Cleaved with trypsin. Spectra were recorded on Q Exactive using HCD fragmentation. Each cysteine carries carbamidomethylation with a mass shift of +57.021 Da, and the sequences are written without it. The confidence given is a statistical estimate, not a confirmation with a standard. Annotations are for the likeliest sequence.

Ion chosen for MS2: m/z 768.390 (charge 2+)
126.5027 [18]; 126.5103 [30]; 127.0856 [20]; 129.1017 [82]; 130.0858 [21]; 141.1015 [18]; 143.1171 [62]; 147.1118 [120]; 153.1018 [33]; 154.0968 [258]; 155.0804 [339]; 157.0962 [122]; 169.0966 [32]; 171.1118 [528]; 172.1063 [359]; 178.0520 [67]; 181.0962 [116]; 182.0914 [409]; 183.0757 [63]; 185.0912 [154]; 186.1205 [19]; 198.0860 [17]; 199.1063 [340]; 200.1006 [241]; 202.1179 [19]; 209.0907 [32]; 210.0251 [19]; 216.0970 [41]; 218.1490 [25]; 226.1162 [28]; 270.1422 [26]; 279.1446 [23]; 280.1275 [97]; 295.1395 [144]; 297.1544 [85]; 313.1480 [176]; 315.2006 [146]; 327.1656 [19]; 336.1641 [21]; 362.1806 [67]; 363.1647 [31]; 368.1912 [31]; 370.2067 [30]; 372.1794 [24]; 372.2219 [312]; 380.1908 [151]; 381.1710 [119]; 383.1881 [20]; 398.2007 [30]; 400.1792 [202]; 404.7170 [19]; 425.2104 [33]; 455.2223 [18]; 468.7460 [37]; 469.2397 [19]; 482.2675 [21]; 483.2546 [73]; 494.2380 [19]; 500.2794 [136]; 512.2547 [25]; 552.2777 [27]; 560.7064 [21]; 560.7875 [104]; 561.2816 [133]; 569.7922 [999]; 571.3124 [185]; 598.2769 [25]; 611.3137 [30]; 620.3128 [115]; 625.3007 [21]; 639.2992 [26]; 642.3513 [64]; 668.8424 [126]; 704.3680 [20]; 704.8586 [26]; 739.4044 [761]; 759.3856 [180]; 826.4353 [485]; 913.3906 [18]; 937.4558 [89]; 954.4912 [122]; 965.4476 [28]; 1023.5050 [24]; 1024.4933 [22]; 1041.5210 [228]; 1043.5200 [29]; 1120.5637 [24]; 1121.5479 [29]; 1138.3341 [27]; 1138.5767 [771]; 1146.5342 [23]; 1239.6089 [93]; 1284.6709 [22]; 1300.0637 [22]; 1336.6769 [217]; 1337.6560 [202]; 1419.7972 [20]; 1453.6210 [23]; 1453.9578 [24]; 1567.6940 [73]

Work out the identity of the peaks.
569.7922 = y12(2+); 1138.5767 = y12; 739.4044 = y8; 171.1118 = internal-PT-CO; 826.4353 = y9; 182.0914 = b2-H2O; 172.1063 = a2; 199.1063 = internal-PT; 155.0804 = internal-GP; 372.2219 = y4; 200.1006 = b2; 1041.5210 = y11; 1336.6769 = y14; 400.1792 = internal-PSQS; 571.3124 = y6; 759.3856 = p-H2O(2+); 313.1480 = internal-PSQ; 185.0912 = internal-PS; 380.1908 = b4-H2O; 315.2006 = y3; 295.1395 = internal-PSQ-H2O; 500.2794 = y5; 561.2816 = y12-NH3(2+); 668.8424 = y14(2+); 157.0962 = internal-PS-CO; 954.4912 = y10; 147.1118 = y1; 381.1710 = b4-NH3; 181.0962 = internal-PT-H2O; 620.3128 = y13(2+); 560.7875 = y12-H2O(2+); 280.1275 = b3-NH3; 297.1544 = b3; 129.1017 = y1-H2O; 483.2546 = y5-NH3; 642.3513 = y7; 183.0757 = b2-NH3; 216.0970 = internal-SQ; 468.7460 = y10-H2O(2+); 425.2104 = internal-PAAQG; 169.0966 = internal-AP; 368.1912 = internal-PAAQ; 370.2067 = y8(2+); 398.2007 = b4; 611.3137 = y13-H2O(2+); 1121.5479 = y12-NH3; 226.1162 = internal-GPA; 270.1422 = internal-APT; 218.1490 = y2; 598.2769 = internal-PTPSQS; 1023.5050 = y11-H2O; 1120.5637 = y12-H2O; 279.1446 = b3-H2O; 1024.4933 = y11-NH3; 130.0858 = y1-NH3; 127.0856 = internal-GP-CO; 383.1881 = internal-PTPS; 404.7170 = y9-H2O(2+); 327.1656 = internal-SPAA; 469.2397 = y10-NH3(2+); 141.1015 = internal-AP-CO; 198.0860 = internal-SQ-H2O

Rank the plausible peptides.
  QAPTPSQSPAAQGPAK - firm

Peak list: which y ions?
y1, y2, y3, y4, y5, y6, y7, y8, y9, y10, y11, y12, y13 and y14.

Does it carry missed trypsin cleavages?
None.

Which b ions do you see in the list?
b2, b3 and b4.